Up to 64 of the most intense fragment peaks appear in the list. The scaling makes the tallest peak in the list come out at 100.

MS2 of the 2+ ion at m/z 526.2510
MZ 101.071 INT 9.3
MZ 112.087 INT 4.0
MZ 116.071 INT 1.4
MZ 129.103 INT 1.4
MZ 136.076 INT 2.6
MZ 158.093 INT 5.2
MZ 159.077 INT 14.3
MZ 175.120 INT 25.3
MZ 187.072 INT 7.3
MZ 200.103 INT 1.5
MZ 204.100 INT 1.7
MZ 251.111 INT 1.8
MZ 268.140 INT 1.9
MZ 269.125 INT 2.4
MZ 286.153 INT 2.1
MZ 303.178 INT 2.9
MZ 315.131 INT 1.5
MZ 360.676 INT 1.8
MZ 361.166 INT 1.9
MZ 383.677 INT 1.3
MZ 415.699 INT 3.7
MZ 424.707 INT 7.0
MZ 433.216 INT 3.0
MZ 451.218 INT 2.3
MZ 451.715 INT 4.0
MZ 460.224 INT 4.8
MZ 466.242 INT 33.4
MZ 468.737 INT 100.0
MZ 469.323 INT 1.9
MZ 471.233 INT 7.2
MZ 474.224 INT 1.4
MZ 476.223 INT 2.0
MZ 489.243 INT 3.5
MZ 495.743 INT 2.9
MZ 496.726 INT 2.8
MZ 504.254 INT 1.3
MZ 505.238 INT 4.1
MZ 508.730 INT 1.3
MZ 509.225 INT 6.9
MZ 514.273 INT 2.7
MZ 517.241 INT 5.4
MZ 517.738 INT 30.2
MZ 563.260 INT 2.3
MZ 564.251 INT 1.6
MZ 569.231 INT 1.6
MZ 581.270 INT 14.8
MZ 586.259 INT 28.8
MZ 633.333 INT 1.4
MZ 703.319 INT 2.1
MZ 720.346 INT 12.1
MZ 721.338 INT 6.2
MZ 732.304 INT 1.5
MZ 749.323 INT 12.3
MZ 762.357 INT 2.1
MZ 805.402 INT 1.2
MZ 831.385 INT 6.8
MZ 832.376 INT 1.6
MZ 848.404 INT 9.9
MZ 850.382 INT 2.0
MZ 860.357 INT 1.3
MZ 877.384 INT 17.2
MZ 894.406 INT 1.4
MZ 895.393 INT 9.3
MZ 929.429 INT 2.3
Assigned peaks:
m/z 175.120: y1
m/z 303.178: y2
m/z 466.242: y3
m/z 581.270: y4
m/z 433.216: y6^2+
m/z 468.737: y7^2+
m/z 187.072: b2
m/z 315.131: b3
m/z 471.233: b4
m/z 586.259: b5
m/z 749.323: b6
m/z 877.384: b7
m/z 158.093: y1-NH3
m/z 286.153: y2-NH3
m/z 563.260: y4-H2O
m/z 720.346: y5-NH3
m/z 360.676: y5-NH3^2+
m/z 848.404: y6-NH3
m/z 424.707: y6-NH3^2+
m/z 460.224: y7-NH3^2+
m/z 569.231: b5-NH3
m/z 732.304: b6-NH3
m/z 860.357: b7-NH3
m/z 159.077: a2
m/z 517.241: precursor-H2O^2+
m/z 517.738: precursor-NH3^2+
m/z 200.103: int(AQ)
m/z 101.071: imm Q
m/z 112.087: imm R-NH3
m/z 136.076: imm Y
Interpretation: DAQRDYQR (0.99)
Modifications: none
Chemical formula: C42H66N16O16
Explained intensity: 80%
Bonds covered: 7 of 7
Precursor neutral mass: 1050.487 Da
Residues the ladder does not order: none

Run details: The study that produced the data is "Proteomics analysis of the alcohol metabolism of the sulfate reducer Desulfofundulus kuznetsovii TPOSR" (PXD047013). Sample species: Desulfofundulus sp. TPOSR. Protease used: trypsin. Recorded with HCD fragmentation (instrument: Orbitrap Exploris 480).